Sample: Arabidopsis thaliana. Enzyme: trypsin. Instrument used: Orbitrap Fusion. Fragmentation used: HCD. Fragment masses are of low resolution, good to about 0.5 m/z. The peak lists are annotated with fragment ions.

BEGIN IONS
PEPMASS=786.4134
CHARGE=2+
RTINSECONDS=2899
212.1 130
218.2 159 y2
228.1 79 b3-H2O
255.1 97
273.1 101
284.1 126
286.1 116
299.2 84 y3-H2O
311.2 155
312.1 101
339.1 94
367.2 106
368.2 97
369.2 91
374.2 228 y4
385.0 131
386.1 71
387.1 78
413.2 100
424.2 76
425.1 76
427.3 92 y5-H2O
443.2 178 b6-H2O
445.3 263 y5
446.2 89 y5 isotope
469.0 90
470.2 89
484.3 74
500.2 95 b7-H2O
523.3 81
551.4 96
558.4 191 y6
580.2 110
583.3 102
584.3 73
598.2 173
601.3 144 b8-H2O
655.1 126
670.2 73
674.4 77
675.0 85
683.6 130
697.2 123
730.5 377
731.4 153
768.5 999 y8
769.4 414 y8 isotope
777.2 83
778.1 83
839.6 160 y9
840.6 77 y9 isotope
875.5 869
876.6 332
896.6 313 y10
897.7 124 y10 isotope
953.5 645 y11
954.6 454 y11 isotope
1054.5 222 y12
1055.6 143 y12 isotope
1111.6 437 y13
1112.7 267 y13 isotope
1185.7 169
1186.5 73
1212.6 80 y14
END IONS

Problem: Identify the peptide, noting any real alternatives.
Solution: GMGGGTGTGGAPIIAGVAK (confidence 99%)

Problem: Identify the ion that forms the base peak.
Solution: m/z 768.5: y8, the last 8 residues (PIIAGVAK), charge 1+.

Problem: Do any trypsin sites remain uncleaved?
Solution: Missed sites: 0.

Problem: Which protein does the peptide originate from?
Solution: Cell division protein FtsZ homolog 2-2, chloroplastic (FTSZ2-2, Q9LXJ0), residues 209 to 227 (not unique: other genes encoding it, 3).